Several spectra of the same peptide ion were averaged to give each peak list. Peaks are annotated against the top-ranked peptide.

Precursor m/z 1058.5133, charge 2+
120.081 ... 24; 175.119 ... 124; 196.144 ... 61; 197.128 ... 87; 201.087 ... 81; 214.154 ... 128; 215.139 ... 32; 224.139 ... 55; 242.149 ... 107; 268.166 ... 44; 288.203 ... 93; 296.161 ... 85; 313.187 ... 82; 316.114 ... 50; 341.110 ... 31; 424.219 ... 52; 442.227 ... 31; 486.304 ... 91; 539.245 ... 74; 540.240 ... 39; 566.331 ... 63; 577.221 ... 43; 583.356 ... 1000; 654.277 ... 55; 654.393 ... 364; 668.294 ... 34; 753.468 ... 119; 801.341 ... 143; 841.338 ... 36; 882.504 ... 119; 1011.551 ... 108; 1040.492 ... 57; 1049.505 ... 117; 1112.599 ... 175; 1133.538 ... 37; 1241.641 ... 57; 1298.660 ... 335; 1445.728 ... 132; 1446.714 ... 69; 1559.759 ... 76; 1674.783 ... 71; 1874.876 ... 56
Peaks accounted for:
y1: 175.119
y2: 288.203
y4: 486.304
y5: 583.356
y6: 654.393
y7: 753.468
y8: 882.504
y9: 1011.551
y10: 1112.599
y11: 1241.641
y12: 1298.660
y13: 1445.728
y14: 1559.759
y15: 1674.783
y17: 1874.876
b2: 242.149
b3: 313.187
b4: 442.227
y5-NH3: 566.331
b2-H2O: 224.139
b3-NH3: 296.161
b4-H2O: 424.219
b5-H2O: 539.245
b6-NH3: 654.277
b7-NH3: 801.341
a2: 214.154
parent-H2O++: 1049.505
internal-TL-H2O: 197.128
internal-AE: 201.087
internal-TL: 215.139
internal-VAP: 268.166
internal-AED: 316.114
imm(F): 120.081
b5-H2O iso1: 540.240
y13 iso1: 1446.714
Best candidate: QLAEDNFGETEEVAPPTLR [0.99]
Modified residues: none
Chemical formula: C91H142N24O34
Calculated monoisotopic mass: 2115.0120 Da
Explained intensity: 94%
Bond coverage: 16 of 18
Species: Escherichia coli
Order not shown by the fragments: Q1-L2, P16-T17

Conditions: In terms of species, the sample is from Escherichia coli. Fragmentation method: HCD.